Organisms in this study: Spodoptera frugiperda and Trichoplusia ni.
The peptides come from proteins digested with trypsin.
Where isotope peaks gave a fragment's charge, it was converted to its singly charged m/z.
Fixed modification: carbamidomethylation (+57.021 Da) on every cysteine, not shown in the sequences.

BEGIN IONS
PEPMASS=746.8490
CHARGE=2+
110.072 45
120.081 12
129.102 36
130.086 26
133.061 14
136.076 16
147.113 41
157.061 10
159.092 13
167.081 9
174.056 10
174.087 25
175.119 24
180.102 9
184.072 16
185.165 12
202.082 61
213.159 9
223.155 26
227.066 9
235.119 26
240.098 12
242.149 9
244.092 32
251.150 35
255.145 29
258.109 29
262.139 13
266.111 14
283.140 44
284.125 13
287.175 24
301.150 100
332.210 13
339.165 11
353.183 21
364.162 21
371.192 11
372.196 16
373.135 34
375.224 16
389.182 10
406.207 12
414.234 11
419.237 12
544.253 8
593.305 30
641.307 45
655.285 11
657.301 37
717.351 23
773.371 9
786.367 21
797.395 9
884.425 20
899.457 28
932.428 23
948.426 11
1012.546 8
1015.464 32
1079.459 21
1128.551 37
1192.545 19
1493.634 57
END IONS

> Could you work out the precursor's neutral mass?
Take the m/z, subtract 1.00728, multiply what remains by 2, and you get 1491.683 Da.

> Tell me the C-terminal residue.
It is lysine (K).

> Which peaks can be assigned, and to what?
147.11 [y1 +K]; 544.25 [y4 +HEM]; 641.31 [y5 +P]; 932.43 [y8 +SGF]; 1079.46 [y9 +M[Oxidation]]; 1192.55 [y10 +L]; 202.08 [b2 +NS]; 301.15 [b3 +V]; 414.23 [b4 +L]; 129.10 [y1-H2O]; 130.09 [y1-NH3]; 389.18 [y3-H2O]; 1015.46 [y9-CH4SO]; 1128.55 [y10-CH4SO]; 184.07 [b2-H2O]; 283.14 [b3-H2O]; 284.13 [b3-NH3]; 174.09 [a2]; 364.16 [int. PHE]; 110.07 [immonium H]; 120.08 [immonium F]

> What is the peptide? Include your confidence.
NSVLM[Oxidation]SGFPHEMK
Probability: 0.85
Other candidates: NSVIM[Oxidation]SGFPHEMK 0.15